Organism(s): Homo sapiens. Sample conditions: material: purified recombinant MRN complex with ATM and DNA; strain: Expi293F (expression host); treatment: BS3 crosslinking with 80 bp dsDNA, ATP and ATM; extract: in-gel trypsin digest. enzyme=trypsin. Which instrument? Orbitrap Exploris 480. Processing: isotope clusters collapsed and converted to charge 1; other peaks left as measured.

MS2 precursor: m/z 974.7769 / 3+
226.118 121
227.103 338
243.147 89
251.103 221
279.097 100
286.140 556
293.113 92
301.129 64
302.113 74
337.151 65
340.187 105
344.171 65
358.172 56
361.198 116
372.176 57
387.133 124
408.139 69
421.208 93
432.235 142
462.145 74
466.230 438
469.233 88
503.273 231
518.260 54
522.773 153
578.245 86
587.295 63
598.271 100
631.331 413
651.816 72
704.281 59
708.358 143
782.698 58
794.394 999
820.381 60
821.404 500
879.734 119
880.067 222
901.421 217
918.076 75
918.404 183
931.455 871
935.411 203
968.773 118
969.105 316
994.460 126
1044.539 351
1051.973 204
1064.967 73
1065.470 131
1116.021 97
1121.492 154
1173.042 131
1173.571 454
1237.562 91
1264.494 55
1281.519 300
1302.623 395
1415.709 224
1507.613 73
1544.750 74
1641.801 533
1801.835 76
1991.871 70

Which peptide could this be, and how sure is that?
GLDYENKDWC[+57.0215]PELEELHYQAAWR
Confidence in the match: secure, 99%
Competing matches: none

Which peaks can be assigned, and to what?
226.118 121 ?
227.103 338 PE internal
243.147 89 NK internal
251.103 221 DY-CO internal
279.097 100 DY internal
286.140 556 b3
293.113 92 YE internal
301.129 64 HY internal
302.113 74 DW internal
337.151 65 ?
340.187 105 PEL internal
344.171 65 y2-NH3
358.172 56 NKD internal
361.198 116 y2
372.176 57 ELE internal
387.133 124 C[+57.0215]PE internal
408.139 69 DYE internal
421.208 93 ?
432.235 142 y3
462.145 74 DWC[+57.0215] internal
466.230 438 y7^2+
469.233 88 ?
503.273 231 y4
518.260 54 ?
522.773 153 y8^2+
578.245 86 b5
587.295 63 y9^2+
598.271 100 PELEE internal
631.331 413 y5
651.816 72 y10^2+
704.281 59 ?
708.358 143 y11^2+
782.698 58 ?
794.394 999 y6
820.381 60 b7
821.404 500 y13^2+
879.734 119 y20^3+
880.067 222 y20^3+ 13C
901.421 217 y14^2+
918.076 75 y21^3+
918.404 183 y21^3+ 13C
931.455 871 y7
935.411 203 b8
968.773 118 parent-H2O^3+
969.105 316 parent-NH3^3+
994.460 126 y15^2+
1044.539 351 y8
1051.973 204 y16^2+
1064.967 73 b17^2+
1065.470 131 b17^2+ 13C
1116.021 97 y17^2+
1121.492 154 b9
1173.042 131 y18^2+
1173.571 454 y9
1237.562 91 y19^2+
1264.494 55 b10-NH3
1281.519 300 b10
1302.623 395 y10
1415.709 224 y11
1507.613 73 b12
1544.750 74 y12
1641.801 533 y13
1801.835 76 y14
1991.871 70 b16